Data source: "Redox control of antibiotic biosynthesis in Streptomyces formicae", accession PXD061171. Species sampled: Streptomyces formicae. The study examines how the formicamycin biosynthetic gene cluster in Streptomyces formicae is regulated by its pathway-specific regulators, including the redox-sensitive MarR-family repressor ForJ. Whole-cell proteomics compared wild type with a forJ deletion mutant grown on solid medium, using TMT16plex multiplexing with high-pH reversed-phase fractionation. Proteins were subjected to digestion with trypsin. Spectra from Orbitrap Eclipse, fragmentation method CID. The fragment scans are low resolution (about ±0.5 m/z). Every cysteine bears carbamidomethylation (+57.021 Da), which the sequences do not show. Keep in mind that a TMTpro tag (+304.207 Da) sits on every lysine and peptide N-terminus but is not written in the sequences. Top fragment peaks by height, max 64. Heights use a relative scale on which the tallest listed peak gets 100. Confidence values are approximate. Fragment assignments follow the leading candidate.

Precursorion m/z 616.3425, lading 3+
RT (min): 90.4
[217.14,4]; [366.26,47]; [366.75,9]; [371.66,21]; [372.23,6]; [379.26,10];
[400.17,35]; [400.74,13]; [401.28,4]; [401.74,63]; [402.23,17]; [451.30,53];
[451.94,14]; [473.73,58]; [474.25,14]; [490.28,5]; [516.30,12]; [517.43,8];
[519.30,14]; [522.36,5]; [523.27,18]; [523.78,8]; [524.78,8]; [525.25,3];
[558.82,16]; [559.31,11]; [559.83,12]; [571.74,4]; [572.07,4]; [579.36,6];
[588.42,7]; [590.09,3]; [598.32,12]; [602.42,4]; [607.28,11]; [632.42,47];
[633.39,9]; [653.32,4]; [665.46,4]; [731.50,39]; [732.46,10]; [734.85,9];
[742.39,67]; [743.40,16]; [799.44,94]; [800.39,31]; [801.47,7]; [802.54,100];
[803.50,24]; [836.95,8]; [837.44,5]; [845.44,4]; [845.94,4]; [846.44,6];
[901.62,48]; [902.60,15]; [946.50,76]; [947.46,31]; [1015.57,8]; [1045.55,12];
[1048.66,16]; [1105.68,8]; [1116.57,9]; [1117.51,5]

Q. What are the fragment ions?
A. 371.66 y6++; 379.26 y3; 400.17 y7++; 451.30 b6++; 473.73 y8++; 516.30 y4; 519.30 b2; 523.27 y9++; 558.82 y10++; 632.42 b3; 633.39 b3 13C; 731.50 b4; 732.46 b4 13C; 734.85 b11++; 742.39 y6; 743.40 y6 13C; 799.44 y7; 800.39 y7 13C; 802.54 b5; 803.50 b5 13C; 836.95 b13++; 901.62 b6; 902.60 b6 13C; 946.50 y8; 947.46 y8 13C; 1045.55 y9; 1048.66 b7; 1105.68 b8; 1116.57 y10; 1117.51 y10 13C

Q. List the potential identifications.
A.
  VDLVAVFGPEHGFR (almost certain, 99%)

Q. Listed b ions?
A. b2, b3, b4, b5, b6, b7, b8, b11 and b13.

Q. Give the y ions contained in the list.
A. y3, y4, y6, y7, y8, y9 and y10.

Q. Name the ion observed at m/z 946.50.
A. m/z: 946.50 | Ion: y8 | Description: the last 8 residues (FGPEHGFR), charge 1+